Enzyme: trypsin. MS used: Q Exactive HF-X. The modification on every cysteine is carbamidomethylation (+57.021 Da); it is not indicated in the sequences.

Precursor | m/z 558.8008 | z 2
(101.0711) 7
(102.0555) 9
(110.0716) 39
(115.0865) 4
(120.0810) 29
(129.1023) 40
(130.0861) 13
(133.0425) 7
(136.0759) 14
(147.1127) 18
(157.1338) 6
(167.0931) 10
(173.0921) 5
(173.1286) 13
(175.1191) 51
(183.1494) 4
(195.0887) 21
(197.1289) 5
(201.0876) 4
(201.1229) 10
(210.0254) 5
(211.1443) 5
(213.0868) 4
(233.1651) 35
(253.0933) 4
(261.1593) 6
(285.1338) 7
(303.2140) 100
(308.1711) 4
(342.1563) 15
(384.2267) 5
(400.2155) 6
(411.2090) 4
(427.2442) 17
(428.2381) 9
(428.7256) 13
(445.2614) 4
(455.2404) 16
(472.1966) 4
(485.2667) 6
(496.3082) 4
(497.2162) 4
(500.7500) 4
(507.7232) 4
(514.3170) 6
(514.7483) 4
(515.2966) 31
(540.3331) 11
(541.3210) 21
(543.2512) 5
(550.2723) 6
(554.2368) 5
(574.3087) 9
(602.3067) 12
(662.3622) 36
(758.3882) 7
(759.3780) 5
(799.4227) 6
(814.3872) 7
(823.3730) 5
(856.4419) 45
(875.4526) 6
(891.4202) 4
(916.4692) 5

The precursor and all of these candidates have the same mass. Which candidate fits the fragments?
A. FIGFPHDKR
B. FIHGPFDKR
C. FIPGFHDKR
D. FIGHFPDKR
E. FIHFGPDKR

Best fit: D

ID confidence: 99%
Explained peaks: 110.0716 imm. H, 120.0810 imm. F, 167.0931 int GH-CO, 175.1191 y1, 195.0887 int GH, 213.0868 int PD, 233.1651 a2, 261.1593 b2, 285.1338 int HF, 303.2140 y2, 308.1711 int IGH, 342.1563 int GHF, 400.2155 y6^2, 427.2442 a4, 428.7256 y7^2, 455.2404 b4, 485.2667 y8^2, 497.2162 int HFPD, 515.2966 y4, 602.3067 b5, 662.3622 y5, 799.4227 y6, 814.3872 b7, 856.4419 y7